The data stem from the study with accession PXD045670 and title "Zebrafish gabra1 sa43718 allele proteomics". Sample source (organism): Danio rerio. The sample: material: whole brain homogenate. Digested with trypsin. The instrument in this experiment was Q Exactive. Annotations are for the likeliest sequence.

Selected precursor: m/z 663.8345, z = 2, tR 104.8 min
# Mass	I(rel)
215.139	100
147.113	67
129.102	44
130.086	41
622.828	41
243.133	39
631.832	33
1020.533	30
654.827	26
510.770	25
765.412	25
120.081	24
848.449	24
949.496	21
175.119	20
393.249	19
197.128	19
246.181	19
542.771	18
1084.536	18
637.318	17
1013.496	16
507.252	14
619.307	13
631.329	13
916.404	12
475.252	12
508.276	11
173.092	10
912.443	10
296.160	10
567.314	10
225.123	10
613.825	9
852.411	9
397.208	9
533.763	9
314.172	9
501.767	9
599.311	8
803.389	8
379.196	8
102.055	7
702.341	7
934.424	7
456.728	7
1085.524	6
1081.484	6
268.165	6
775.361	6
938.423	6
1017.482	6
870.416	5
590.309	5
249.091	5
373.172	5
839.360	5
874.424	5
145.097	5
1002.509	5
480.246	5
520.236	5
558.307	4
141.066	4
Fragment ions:
147.113  y(1)
246.181  y(2)
393.249  y(3)
508.276  y(4)
637.318  y(5)
765.412  y(6)
912.443  y(7)
456.728  y(7)^2
1013.496  y(8)
507.252  y(8)^2
1084.536  y(9)
542.771  y(9)^2
599.311  y(10)^2
243.133  b(2)
314.172  b(3)
934.424  b(8)
1081.484  b(9)
129.102  y(1)-18
130.086  y(1)-17
619.307  y(5)-18
848.449  y(7)-64
949.496  y(8)-64
475.252  y(8)-64^2
1020.533  y(9)-64
510.770  y(9)-64^2
533.763  y(9)-18^2
567.314  y(10)-64^2
590.309  y(10)-18^2
225.123  b(2)-18
296.160  b(3)-18
397.208  b(4)-18
870.416  b(8)-64
916.404  b(8)-18
1017.482  b(9)-64
102.055  a(1)
215.139  a(2)
631.832  precursor-64^2
654.827  precursor-18^2
145.097  internal-AT-28
173.092  internal-AT
249.091  internal-TM[Oxidation]
373.172  internal-KED
520.236  internal-KEDF
120.081  imm F
Best candidate: ELATM[Oxidation]KEDFVK (confident)
Mods: oxidation on M5 | Precursor error: +0.6 ppm | Intensity explained: 81% | Order taken from the database: none